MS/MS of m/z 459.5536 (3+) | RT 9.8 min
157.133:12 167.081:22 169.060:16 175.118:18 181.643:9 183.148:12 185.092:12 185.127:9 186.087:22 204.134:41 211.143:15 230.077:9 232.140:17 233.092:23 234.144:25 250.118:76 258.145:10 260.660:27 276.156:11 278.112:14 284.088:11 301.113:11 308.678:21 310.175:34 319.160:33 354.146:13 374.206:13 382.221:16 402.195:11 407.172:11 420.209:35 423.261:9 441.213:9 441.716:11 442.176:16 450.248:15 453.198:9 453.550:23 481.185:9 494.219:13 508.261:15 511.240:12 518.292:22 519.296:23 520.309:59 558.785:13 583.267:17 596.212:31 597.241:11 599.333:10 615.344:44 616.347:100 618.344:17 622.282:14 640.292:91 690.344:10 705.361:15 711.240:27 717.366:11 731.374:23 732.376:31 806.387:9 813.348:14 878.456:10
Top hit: EMTHDDKPLYK
Confidence: confident, 99%
Alternative assignments: nothing close
Modified residues: none; Calculated monoisotopic mass: 1375.6442 Da; Mass error: -3.8 ppm; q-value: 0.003; From protein: High-affinity hexose transporter HXT7 (HXT7, P39004); Location: 554-564; Taxon: Saccharomyces cerevisiae; Neutral mass: 1375.639 Da; Termini: one end was not made by the enzyme; Residues whose order the peaks leave open: E1-M2, D6-K7, Y10-K11
Peak labels:
mz,ion
233.092,a2+
260.660,y4++
310.175,y2+
374.206,PLY internal
382.221,y6++
423.261,y3+
453.550,prec-H2O+++
481.185,b4-H2O+
508.261,y8++
520.309,y4+
558.785,y9++
596.212,b5-H2O+
711.240,b6-H2O+
878.456,y7+

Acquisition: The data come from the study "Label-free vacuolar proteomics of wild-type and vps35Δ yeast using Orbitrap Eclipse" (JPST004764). The analysed material came from Saccharomyces cerevisiae. Experimental condition: strain: BY4741; material: isolated vacuoles; genotype: vps35 deletion; time: stationary phase. Protein digestion was performed with trypsin. Acquisition: HCD on Orbitrap Eclipse.